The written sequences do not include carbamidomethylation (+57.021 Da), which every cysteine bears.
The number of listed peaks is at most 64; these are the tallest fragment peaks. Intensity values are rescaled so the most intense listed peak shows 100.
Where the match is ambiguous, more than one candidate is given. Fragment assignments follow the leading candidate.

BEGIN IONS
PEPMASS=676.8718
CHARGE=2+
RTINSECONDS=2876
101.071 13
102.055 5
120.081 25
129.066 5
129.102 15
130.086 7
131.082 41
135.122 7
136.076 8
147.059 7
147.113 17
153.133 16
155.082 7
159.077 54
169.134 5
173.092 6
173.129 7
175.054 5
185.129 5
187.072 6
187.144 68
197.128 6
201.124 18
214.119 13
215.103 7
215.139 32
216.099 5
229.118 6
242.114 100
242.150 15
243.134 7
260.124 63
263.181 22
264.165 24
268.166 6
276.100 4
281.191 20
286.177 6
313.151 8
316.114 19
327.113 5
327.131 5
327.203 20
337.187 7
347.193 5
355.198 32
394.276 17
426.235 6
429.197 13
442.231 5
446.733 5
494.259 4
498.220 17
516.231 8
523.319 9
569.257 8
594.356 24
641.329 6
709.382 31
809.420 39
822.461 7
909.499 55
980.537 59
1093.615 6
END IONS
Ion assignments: {"153.133": "y1 +K(+6.02)", "281.191": "y2 +Q", "394.276": "y3 +L", "523.319": "y4 +E", "594.356": "y5 +A", "709.382": "y6 +D", "355.198": "y6++", "822.461": "y7 +I", "909.499": "y8 +S", "980.537": "y9 +A", "1093.615": "y10 +L", "159.077": "b2 +SA", "260.124": "b3 +T", "135.122": "y1-H2O", "263.181": "y2-H2O", "264.165": "y2-NH3", "242.114": "b3-H2O", "426.235": "b5-H2O", "131.082": "a2", "155.082": "int. AT-H2O", "173.092": "int. AT", "173.129": "int. SI-CO", "185.129": "int. LA", "187.072": "int. DA", "187.144": "int. TL-CO", "197.128": "int. TL-H2O", "201.124": "int. SI", "215.139": "int. TL", "229.118": "int. ID", "242.150": "int. LQ", "243.134": "int. EL", "268.166": "int. ATL-H2O", "286.177": "int. ATL", "316.114": "int. DAE", "429.197": "int. IDAE", "442.231": "int. AELQ", "101.071": "immonium Q", "102.055": "immonium E"}
Peptide matches:
* SATLASIDAELQK(+6.02) (very high, 99%)
Precursor error: +0.0 ppm
Bond coverage: 11 of 12
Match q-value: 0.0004
Protein: Kinesin-1 heavy chain (Kif5b, Q61768)
Organism: Mus musculus
Order not fixed by the main ion series: S1-A2

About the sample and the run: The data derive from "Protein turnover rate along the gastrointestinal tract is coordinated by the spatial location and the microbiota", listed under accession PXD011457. organism=Mus musculus. Sample details: treatment: germ-free. For digestion, trypsin was used. Fragmentation type: HCD.